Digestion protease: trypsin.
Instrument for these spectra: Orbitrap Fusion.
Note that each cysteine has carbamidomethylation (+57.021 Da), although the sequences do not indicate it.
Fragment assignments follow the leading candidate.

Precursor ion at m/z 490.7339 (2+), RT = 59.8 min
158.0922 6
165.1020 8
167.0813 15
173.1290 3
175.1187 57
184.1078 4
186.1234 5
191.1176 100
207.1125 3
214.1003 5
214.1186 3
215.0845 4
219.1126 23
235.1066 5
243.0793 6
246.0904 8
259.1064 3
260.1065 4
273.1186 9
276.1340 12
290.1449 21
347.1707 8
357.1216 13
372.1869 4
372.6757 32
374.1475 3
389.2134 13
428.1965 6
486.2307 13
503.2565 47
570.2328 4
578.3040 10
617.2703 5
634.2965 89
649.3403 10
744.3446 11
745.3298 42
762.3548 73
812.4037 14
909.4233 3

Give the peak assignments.
| m/z | ion |
|---|---|
| 175.12 | y1 |
| 290.14 | y2 |
| 389.21 | y3 |
| 503.26 | y4 |
| 634.30 | y5 |
| 762.35 | y6 |
| 909.42 | y7 |
| 219.11 | b2 |
| 347.17 | b3 |
| 158.09 | y1-17 |
| 273.12 | y2-17 |
| 372.19 | y3-17 |
| 486.23 | y4-17 |
| 617.27 | y5-17 |
| 744.34 | y6-18 |
| 745.33 | y6-17 |
| 372.68 | y6-18^2+ |
| 191.12 | a2 |
| 186.12 | int(NV-28) |
| 214.12 | int(NV) |
| 246.09 | int(MN) |
| 260.11 | int(QM) |
| 276.13 | int(FQ) |
| 374.15 | int(QMN) |

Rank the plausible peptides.
AFQMNVDR 99%

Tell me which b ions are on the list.
b2 and b3.

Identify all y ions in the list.
y1, y2, y3, y4, y5, y6 and y7.